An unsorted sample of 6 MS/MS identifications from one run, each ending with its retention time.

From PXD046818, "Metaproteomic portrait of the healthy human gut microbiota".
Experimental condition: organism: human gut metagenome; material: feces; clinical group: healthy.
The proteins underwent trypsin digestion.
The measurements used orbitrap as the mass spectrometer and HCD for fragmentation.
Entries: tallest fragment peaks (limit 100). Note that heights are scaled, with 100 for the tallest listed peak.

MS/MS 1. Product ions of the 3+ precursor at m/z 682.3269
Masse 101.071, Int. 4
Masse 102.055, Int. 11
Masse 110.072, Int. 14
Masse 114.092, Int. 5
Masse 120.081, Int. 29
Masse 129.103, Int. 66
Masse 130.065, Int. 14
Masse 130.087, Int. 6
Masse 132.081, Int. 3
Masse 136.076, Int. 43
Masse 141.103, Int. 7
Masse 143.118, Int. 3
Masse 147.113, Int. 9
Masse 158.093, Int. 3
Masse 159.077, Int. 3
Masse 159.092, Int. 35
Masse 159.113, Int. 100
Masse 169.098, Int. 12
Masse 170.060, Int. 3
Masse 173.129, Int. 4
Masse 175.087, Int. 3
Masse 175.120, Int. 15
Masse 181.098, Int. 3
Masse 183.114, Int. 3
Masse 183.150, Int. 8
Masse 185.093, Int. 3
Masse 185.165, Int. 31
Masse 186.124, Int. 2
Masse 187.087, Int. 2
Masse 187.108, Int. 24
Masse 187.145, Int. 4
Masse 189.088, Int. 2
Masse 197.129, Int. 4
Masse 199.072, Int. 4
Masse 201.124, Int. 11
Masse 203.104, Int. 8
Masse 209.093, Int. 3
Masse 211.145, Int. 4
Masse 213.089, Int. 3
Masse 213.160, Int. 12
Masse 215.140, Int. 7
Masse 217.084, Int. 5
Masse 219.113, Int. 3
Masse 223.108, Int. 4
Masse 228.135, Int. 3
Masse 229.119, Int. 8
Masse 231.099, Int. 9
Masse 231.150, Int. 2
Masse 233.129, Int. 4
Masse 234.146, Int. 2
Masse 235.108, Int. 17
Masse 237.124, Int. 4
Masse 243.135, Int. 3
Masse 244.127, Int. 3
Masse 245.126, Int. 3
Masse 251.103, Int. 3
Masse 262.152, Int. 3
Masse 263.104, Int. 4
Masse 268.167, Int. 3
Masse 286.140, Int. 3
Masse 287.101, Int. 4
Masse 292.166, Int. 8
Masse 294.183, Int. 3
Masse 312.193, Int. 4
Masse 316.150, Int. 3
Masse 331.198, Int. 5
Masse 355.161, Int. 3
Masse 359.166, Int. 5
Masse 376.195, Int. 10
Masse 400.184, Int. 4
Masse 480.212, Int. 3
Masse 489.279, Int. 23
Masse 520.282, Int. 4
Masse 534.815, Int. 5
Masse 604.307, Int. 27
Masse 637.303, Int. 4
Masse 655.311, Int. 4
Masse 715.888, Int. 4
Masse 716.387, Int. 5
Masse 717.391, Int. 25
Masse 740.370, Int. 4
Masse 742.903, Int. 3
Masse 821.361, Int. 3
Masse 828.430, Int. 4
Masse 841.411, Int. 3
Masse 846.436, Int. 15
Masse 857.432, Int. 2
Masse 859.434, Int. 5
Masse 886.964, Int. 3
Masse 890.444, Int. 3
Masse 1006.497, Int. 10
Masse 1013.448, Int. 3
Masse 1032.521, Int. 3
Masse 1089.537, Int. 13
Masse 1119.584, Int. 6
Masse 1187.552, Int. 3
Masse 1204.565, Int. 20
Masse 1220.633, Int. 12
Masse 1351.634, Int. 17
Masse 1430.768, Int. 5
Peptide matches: {"SVESYKFN(+0.98)GWELDINSR": "99%"}
Peaks accounted for:
- 102.055: immonium E
- 120.081: immonium F
- 136.076: immonium Y
- 158.093: y1-NH3+
- 159.092: immonium W
- 159.113: a2+
- 169.098: b2-H2O+
- 175.120: y1+
- 187.108: b2+
- 189.088: internal ES-CO
- 199.072: internal ES-H2O
- 201.124: internal VE-CO
- 215.140: internal EL-CO
- 217.084: internal ES
- 223.108: internal SY-CO
- 228.135: internal IN
- 229.119: internal VE
- 235.108: internal FN(+0.98)-CO
- 243.135: internal EL
- 245.126: y2-NH3+
- 251.103: internal SY
- 262.152: y2+
- 263.104: internal FN(+0.98)
- 292.166: internal YK
- 316.150: b3+
- 359.166: y3-NH3+
- 376.195: y3+
- 489.279: y4+
- 604.307: y5+
- 717.391: y6+
- 740.370: y12++
- 828.430: y7-H2O+
- 841.411: b7+
- 846.436: y7+
- 1032.521: y8+
- 1089.537: y9+
- 1204.565: y10+
- 1351.634: y11+
tR = 224.0 min

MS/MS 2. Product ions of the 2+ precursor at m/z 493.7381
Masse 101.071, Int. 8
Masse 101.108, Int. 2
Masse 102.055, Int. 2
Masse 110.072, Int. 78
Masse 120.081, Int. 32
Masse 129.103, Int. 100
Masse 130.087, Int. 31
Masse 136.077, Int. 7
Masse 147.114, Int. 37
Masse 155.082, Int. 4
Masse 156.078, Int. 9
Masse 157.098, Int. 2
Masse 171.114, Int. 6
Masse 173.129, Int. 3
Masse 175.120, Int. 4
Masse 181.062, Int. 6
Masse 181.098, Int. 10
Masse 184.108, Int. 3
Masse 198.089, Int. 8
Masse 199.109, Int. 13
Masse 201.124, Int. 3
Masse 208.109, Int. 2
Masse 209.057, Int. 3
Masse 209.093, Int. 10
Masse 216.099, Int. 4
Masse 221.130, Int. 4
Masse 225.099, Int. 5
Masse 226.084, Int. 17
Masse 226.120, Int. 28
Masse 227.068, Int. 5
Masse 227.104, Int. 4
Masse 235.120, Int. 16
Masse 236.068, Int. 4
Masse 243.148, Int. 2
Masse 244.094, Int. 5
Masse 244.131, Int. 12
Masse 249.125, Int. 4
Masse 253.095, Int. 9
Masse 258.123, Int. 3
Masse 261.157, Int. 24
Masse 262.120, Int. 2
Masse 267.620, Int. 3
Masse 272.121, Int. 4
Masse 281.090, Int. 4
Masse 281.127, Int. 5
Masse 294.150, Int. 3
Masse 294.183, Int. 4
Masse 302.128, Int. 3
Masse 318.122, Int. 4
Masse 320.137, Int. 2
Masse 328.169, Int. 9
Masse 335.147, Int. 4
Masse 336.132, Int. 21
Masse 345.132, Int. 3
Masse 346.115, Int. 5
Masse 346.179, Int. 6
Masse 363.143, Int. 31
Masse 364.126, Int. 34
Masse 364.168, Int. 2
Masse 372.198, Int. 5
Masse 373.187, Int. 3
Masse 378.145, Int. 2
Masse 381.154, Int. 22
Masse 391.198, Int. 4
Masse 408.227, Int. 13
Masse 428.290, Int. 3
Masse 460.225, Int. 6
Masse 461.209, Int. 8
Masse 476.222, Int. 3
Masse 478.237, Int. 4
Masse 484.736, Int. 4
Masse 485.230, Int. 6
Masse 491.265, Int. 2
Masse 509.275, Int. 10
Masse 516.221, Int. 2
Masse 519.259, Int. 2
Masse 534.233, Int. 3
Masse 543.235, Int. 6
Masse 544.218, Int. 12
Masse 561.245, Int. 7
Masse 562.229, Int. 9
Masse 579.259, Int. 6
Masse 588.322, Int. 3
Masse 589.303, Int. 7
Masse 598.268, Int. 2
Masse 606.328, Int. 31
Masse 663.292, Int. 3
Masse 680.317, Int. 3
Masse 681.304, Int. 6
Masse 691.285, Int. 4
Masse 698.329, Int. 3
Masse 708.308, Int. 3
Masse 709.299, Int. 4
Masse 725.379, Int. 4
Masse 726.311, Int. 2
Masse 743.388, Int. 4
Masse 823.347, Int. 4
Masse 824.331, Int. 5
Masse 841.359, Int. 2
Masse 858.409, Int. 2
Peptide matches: {"QDHPTFNK": "99%"}
Peaks accounted for:
- 101.071: a1+
- 101.108: immonium K
- 110.072: immonium H
- 120.081: immonium F
- 129.103: y1-H2O+
- 130.087: y1-NH3+
- 147.114: y1+
- 171.114: internal PT-CO
- 181.098: internal PT-H2O
- 199.109: internal PT
- 216.099: a2+
- 221.130: internal TF-CO
- 225.099: internal DH-CO
- 226.084: b2-H2O+
- 227.068: b2-NH3+
- 235.120: internal HP
- 243.148: y2-H2O+
- 244.094: b2+
- 244.131: y2-NH3+
- 249.125: internal TF
- 253.095: internal DH
- 261.157: y2+
- 262.120: internal FN
- 281.127: b5-H2O++
- 328.169: internal PTF-H2O
- 346.179: internal PTF
- 363.143: b3-H2O+
- 364.126: b3-NH3+
- 372.198: y6++
- 381.154: b3+
- 391.198: y3-NH3+
- 408.227: y3+
- 460.225: internal PTFN
- 484.736: precursor-H2O++
- 485.230: precursor-NH3++
- 491.265: y4-H2O+
- 509.275: y4+
- 561.245: b5-H2O+
- 562.229: b5-NH3+
- 579.259: b5+
- 588.322: y5-H2O+
- 589.303: y5-NH3+
- 606.328: y5+
- 708.308: b6-H2O+
- 709.299: b6-NH3+
- 725.379: y6-H2O+
- 743.388: y6+
- 823.347: b7-NH3+
- 858.409: y7+
tR = 60.1 min

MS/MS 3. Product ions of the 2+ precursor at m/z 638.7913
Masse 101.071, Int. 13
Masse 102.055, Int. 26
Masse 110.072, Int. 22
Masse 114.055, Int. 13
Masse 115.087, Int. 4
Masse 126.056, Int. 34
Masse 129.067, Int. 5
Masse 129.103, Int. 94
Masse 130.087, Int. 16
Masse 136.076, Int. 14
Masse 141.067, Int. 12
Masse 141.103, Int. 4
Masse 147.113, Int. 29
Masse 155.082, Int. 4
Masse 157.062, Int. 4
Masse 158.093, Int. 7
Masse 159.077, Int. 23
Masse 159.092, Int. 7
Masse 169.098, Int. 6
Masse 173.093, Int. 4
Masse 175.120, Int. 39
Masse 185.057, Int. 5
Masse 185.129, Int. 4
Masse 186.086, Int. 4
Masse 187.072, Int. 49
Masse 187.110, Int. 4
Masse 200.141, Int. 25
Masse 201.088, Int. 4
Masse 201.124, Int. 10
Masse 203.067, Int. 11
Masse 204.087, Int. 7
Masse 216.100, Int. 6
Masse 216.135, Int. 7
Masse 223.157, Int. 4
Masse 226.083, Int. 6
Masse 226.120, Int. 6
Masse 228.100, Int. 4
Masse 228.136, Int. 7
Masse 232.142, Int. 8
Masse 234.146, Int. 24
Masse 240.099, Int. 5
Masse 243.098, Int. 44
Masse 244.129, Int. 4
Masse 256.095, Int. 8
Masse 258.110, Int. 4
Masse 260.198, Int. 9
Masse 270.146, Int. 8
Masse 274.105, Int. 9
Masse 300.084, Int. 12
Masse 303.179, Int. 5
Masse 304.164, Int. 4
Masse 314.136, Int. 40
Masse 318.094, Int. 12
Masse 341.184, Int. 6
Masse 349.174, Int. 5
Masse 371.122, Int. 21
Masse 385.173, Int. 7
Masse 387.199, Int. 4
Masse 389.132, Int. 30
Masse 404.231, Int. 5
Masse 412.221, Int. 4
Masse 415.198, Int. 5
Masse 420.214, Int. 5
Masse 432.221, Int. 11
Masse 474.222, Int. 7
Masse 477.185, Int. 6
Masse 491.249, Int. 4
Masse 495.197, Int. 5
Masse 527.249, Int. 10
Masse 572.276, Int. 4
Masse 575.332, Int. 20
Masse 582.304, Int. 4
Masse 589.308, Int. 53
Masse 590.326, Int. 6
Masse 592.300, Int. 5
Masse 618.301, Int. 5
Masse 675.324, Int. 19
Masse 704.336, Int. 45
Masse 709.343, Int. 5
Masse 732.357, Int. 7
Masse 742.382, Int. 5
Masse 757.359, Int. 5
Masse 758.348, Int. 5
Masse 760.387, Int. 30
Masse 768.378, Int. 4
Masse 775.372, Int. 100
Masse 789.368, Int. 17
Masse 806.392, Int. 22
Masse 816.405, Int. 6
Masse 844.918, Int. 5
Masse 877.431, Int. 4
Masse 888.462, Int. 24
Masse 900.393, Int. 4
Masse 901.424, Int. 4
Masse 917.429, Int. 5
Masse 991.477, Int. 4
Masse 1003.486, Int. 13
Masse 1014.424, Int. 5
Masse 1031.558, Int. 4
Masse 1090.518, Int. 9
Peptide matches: {"ADSDIADGQTQR": "99%"}
Peaks accounted for:
- 101.071: immonium Q
- 158.093: y1-NH3+
- 159.077: a2+
- 175.120: y1+
- 187.072: b2+
- 256.095: b3-H2O+
- 274.105: b3+
- 300.084: internal DSD-H2O
- 303.179: y2+
- 318.094: internal DSD
- 371.122: b4-H2O+
- 387.199: y3-NH3+
- 389.132: b4+
- 404.231: y3+
- 415.198: internal GQTQ
- 572.276: y5-NH3+
- 589.308: y5+
- 704.336: y6+
- 757.359: y7-H2O+
- 758.348: y7-NH3+
- 775.372: y7+
- 888.462: y8+
- 1003.486: y9+
- 1090.518: y10+
tR = 76.6 min

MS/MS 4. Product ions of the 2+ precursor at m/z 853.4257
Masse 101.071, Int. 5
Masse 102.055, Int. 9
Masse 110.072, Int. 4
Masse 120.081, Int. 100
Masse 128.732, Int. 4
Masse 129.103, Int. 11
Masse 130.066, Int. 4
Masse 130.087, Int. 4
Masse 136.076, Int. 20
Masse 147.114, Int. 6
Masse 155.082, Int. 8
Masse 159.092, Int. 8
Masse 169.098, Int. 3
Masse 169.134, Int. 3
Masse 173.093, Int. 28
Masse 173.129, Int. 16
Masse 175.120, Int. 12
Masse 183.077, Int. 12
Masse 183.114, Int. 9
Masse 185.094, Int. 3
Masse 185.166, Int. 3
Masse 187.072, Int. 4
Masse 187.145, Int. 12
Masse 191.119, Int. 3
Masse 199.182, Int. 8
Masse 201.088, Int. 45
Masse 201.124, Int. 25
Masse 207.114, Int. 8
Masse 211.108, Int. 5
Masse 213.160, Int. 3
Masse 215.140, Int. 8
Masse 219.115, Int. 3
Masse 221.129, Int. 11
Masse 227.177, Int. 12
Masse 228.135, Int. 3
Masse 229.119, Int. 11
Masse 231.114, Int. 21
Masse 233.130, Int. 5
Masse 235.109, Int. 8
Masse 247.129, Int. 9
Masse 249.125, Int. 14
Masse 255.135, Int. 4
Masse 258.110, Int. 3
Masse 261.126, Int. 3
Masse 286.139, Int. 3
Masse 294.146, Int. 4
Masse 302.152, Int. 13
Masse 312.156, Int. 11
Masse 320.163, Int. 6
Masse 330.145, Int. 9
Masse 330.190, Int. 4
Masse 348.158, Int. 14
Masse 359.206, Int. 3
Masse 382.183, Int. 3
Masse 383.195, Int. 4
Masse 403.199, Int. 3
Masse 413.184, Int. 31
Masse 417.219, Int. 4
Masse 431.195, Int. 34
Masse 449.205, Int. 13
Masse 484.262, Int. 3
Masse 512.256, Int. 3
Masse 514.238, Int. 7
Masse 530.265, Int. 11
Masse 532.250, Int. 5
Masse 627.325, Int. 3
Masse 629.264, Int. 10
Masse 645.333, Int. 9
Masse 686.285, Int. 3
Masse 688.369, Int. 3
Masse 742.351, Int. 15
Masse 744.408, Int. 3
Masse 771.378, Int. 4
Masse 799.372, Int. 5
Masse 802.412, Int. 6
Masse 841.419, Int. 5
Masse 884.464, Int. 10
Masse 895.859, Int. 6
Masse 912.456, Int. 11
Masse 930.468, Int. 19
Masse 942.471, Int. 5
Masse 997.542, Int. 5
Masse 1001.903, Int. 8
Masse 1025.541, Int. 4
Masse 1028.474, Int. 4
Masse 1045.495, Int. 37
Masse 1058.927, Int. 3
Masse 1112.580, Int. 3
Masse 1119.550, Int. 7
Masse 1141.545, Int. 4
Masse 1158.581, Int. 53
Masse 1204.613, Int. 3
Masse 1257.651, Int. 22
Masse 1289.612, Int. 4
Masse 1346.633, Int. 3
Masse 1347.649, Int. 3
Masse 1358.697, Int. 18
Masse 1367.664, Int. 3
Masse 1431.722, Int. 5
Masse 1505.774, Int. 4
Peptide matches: {"EAFTVIDQNRDGIID": "99%"}
Peaks accounted for:
- 101.071: immonium Q
- 102.055: a1+
- 120.081: immonium F
- 173.093: a2+
- 173.129: internal TV-CO
- 183.077: b2-H2O+
- 183.114: internal TV-H2O
- 185.166: internal VI-CO
- 191.119: internal AF-CO
- 199.182: internal II-CO
- 201.088: b2+
- 201.124: internal TV
- 213.160: internal VI
- 219.115: internal AF
- 221.129: internal FT-CO
- 227.177: internal II
- 229.119: y2-H2O+
- 231.114: internal FT-H2O
- 247.129: y2+
- 249.125: internal FT
- 286.139: internal DGI
- 320.163: a3+
- 330.145: b3-H2O+
- 348.158: b3+
- 431.195: b4-H2O+
- 449.205: b4+
- 514.238: internal DQNR
- 530.265: b5-H2O+
- 688.369: y6+
- 802.412: y7+
- 912.456: y8-H2O+
- 930.468: y8+
- 1028.474: y9-NH3+
- 1045.495: y9+
- 1141.545: y10-NH3+
- 1158.581: y10+
- 1257.651: y11+
- 1289.612: b11+
- 1346.633: b12+
- 1358.697: y12+
- 1505.774: y13+
tR = 207.7 min

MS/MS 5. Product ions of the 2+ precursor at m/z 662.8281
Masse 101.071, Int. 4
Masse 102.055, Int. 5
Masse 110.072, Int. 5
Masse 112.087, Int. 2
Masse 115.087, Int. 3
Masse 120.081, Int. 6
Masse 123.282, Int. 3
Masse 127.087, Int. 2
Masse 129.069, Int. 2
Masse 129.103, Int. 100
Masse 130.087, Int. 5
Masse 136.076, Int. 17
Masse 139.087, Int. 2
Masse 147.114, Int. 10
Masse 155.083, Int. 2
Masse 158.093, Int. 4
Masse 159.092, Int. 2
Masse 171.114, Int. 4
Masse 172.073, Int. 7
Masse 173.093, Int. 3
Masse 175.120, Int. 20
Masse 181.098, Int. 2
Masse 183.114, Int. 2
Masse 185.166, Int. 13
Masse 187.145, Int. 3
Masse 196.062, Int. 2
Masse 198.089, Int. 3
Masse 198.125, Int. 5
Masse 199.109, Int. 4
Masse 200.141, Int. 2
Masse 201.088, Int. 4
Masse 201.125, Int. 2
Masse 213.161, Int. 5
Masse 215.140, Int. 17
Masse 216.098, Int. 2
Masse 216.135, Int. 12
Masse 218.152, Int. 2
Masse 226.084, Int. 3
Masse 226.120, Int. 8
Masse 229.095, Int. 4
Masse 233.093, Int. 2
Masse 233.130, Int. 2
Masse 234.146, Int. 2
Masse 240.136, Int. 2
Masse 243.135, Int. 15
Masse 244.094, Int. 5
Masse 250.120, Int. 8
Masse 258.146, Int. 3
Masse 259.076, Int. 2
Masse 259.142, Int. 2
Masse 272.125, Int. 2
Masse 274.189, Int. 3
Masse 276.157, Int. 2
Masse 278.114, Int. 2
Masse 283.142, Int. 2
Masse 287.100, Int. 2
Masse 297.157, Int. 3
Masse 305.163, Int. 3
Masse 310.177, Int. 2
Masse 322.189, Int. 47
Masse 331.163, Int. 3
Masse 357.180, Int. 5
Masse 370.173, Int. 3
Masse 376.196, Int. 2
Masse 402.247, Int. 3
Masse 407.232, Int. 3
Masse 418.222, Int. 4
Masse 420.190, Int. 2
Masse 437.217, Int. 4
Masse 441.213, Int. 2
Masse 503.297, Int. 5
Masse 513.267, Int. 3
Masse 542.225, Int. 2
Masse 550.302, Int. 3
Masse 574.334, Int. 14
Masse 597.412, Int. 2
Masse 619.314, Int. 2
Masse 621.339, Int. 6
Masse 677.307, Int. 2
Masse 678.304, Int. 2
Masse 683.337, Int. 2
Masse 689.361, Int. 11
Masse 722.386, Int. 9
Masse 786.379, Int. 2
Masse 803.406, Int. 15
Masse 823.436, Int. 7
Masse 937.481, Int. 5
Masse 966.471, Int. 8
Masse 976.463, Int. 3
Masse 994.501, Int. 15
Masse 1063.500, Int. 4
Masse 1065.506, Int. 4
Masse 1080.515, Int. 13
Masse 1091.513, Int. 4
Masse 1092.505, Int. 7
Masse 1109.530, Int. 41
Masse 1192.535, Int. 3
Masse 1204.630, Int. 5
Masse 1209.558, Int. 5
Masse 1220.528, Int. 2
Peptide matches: {"SKN(+0.98)GNTTAIDFR": "99%"}
Peaks accounted for:
- 112.087: immonium R-NH3
- 120.081: immonium F
- 158.093: y1-NH3+
- 175.120: y1+
- 198.125: b2-H2O+
- 199.109: b2-NH3+
- 216.135: b2+
- 287.100: internal N(+0.98)GN
- 305.163: y2-NH3+
- 322.189: y2+
- 331.163: b3+
- 370.173: b4-H2O+
- 420.190: y3-NH3+
- 437.217: y3+
- 550.302: y4+
- 619.314: y11++
- 621.339: y5+
- 722.386: y6+
- 823.436: y7+
- 937.481: y8+
- 994.501: y9+
- 1091.513: y10-H2O+
- 1092.505: y10-NH3+
- 1109.530: y10+
tR = 110.8 min

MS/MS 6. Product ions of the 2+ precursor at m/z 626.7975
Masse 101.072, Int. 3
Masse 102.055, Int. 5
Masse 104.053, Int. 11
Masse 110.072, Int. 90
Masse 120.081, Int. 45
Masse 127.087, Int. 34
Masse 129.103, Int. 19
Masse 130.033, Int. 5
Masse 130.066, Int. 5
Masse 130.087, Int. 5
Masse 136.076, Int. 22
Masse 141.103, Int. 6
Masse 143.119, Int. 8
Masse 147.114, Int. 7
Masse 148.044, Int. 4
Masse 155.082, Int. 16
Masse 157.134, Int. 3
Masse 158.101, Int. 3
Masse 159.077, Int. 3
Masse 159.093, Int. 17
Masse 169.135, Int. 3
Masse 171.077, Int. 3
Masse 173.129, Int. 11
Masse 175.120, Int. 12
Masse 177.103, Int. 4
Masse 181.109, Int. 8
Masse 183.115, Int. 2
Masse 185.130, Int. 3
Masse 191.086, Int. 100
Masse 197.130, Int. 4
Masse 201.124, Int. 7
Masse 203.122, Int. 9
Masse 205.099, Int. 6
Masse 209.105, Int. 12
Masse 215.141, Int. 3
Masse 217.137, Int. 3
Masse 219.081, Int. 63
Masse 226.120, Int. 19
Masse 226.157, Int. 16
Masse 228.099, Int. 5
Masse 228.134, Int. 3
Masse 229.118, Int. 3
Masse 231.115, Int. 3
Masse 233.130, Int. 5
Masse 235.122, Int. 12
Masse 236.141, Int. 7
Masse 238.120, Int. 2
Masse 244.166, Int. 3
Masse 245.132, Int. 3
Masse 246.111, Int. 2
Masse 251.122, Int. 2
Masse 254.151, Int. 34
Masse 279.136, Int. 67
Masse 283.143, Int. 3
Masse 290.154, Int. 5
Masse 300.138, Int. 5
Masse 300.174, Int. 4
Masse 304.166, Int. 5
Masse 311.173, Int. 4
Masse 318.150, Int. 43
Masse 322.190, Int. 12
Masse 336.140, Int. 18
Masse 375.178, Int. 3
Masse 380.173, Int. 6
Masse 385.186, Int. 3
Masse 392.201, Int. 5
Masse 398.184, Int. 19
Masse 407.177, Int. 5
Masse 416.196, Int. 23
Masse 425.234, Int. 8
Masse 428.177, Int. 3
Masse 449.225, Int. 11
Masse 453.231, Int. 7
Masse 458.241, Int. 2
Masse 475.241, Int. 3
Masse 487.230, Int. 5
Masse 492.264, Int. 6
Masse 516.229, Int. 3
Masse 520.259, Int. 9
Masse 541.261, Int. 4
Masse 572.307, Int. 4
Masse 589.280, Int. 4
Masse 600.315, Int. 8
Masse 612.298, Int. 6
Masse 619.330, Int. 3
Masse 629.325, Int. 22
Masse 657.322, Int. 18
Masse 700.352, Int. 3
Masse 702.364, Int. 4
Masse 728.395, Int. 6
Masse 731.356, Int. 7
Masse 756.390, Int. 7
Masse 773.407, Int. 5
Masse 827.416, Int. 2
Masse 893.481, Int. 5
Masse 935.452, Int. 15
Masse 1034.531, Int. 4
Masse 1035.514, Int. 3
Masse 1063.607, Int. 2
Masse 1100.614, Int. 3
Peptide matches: {"M(+15.99)AVGFMLAHPY": "99%"}
Peaks accounted for:
- 104.053: immonium M
- 110.072: immonium H
- 120.081: immonium F
- 136.076: immonium Y
- 155.082: b2-CH4SO+
- 157.134: internal LA-CO
- 177.103: internal GF-CO
- 181.109: internal AH-CO
- 185.130: internal LA
- 191.086: a2+
- 205.099: internal GF
- 209.105: internal AH
- 217.137: internal ML-CO
- 219.081: b2+
- 228.134: internal AVG
- 235.122: internal HP
- 245.132: internal ML
- 254.151: b3-CH4SO+
- 279.136: y2+
- 290.154: a3+
- 300.138: b3-H2O+
- 304.166: internal VGF
- 311.173: b4-CH4SO+
- 318.150: b3+
- 322.190: internal LAH
- 336.140: internal GFM
- 392.201: internal FML
- 398.184: y3-H2O+
- 416.196: y3+
- 449.225: internal GFML
- 453.231: internal MLAH
- 458.241: b5-CH4SO+
- 487.230: y4+
- 589.280: b6-CH4SO+
- 600.315: y5+
- 702.364: b7-CH4SO+
- 731.356: y6+
- 773.407: b8-CH4SO+
- 935.452: y8+
- 1034.531: y9+
tR = 203.7 min